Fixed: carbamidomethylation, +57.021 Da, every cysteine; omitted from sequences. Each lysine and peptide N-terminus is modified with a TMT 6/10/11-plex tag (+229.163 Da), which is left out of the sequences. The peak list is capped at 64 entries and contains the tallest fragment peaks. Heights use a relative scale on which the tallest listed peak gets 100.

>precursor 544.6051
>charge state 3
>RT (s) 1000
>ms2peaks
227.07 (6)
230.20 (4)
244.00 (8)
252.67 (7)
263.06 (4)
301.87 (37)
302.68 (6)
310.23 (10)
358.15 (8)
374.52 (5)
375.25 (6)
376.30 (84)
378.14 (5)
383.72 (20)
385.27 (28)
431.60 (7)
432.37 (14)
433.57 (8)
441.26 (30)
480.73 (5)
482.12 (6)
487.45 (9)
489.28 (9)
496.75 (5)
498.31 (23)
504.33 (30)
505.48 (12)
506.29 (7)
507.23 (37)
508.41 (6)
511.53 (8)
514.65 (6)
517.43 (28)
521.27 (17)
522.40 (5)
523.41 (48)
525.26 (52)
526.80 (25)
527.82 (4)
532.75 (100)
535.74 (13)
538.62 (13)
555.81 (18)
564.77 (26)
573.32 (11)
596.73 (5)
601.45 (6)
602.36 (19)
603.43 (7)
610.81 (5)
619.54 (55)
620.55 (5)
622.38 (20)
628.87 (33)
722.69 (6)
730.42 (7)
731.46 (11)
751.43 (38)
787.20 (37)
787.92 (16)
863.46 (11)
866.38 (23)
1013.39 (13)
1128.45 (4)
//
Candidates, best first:
1. QYTEDM(+15.99)DQK (very high)
Chemical formula: C63[13C]8H112N14[15N]2O25S
Intensity explained: 51%
Bonds covered: 7 of 8
Source protein: GATOR2 complex protein MIOS (MIOS, Q9NXC5)
Protein's organism: Homo sapiens
Precursor neutral mass: 1630.793 Da
Stretches of unproven order: Q1-Y2
Marked peaks:
ion	m/z
y1	376.30
y2	504.33
y2 2+	252.67
y3	619.54
y3 2+	310.23
y4 2+	383.72
y5 2+	441.26
b2	521.27
b3	622.38
b4	751.43
b5	866.38
b6	1013.39
b6 2+	507.23
b7	1128.45
b7 2+	564.77
b8 2+	628.87
y3-H2O	601.45
y3-NH3	602.36
y5-H2O	863.46
y5-H2O 2+	432.37
y6-H2O 2+	496.75
b6-H2O 2+	498.31
b7-H2O 2+	555.81
p-H2O 3+	538.62
y2 M+1	505.48
b2 M+1	522.40
y3-NH3 M+1	603.43
y3 M+1	620.55

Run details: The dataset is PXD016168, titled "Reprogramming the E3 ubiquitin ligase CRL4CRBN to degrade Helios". The sample was sourced from Homo sapiens. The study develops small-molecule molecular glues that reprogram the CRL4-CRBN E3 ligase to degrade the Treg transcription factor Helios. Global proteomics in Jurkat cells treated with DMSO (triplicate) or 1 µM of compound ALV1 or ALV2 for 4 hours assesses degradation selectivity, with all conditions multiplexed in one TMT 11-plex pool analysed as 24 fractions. Protein digestion was performed with trypsin. Peptides were fragmented with CID and the spectra were recorded on Orbitrap Fusion Lumos. Low-resolution MS/MS; allow 0.5 m/z on fragment masses.